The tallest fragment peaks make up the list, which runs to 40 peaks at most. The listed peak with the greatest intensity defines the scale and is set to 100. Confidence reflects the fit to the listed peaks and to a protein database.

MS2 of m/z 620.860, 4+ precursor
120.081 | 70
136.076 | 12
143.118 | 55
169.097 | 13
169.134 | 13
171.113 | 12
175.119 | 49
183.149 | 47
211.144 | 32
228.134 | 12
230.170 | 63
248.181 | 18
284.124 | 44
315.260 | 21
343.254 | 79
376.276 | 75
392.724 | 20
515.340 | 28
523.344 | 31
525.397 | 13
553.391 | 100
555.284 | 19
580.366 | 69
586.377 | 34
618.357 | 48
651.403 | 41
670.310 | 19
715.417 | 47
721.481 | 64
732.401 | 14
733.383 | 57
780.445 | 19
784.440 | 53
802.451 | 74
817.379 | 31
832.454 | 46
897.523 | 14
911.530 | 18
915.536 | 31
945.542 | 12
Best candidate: (tmt)-IPIPAPADLGNLEGLEAGFK(tmt) (confidence 0.90)
Elemental formula: C109[13C]8H188N24[15N]2O32; Theoretical neutral mass: 2479.4092 Da; Share of listed intensity explained: 45%; Backbone bonds with an ion: 8 of 19; Neutral mass: 2479.411 Da
What each peak is:
376.28,y1
523.34,y2
580.37,y3
651.40,y4
780.45,y5
343.25,b1
553.39,b3
721.48,b5
315.26,a1
525.40,a3
284.12,internal-PAD
120.08,immonium F
230.17,tag ion

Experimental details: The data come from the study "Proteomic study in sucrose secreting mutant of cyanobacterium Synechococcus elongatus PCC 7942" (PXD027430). Derived from Synechococcus elongatus PCC 7942 = FACHB-805. Sample conditions: strain: PCC 7942. Protein cleavage by trypsin. For these measurements the instrument was Q Exactive HF.